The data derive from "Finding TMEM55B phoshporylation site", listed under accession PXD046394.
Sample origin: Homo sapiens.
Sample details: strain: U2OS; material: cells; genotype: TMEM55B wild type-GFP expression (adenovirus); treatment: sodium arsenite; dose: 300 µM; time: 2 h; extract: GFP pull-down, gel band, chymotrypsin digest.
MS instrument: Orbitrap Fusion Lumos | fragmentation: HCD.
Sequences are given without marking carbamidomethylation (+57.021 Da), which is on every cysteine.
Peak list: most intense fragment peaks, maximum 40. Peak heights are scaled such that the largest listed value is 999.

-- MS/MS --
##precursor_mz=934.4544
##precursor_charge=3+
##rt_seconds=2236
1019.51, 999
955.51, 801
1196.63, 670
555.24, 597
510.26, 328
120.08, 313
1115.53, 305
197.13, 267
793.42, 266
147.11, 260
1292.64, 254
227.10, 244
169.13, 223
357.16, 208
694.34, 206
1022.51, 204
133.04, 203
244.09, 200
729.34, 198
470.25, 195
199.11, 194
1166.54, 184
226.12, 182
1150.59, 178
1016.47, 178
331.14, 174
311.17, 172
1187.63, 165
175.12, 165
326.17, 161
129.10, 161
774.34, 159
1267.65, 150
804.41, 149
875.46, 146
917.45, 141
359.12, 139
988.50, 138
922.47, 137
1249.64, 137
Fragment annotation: y_1+ +K (147.11), y_6+ (694.34), y_7+ +V (793.42), y_8+ +E (922.47), y_9+ +P (1019.51), y_9++ (510.26), b_8+ (1016.47), b_9+ +V (1115.53), y_1-H2O+ (129.10), y_9-CH4SO+ (955.51), internal PVN (311.17), internal DIP (326.17), internal PQM (357.16), internal NED (359.12), internal PQML (470.25), internal PVNED (555.24), internal PQMLCV (729.34), imm(C(cam)) (133.04)
Leading candidate: WVTPQMLCVPVNEDIPEVSDM[+15.9949]VVK (confidence 0.90)
Bonds covered: 7 of 23; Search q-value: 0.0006; Source protein: Rab5 GDP/GTP exchange factor (RABGEF1, Q9UJ41); Location: 247-270; Observed mass: 2800.341 Da; Residues the ladder does not order: W1-C8, P10-I15, S19-V23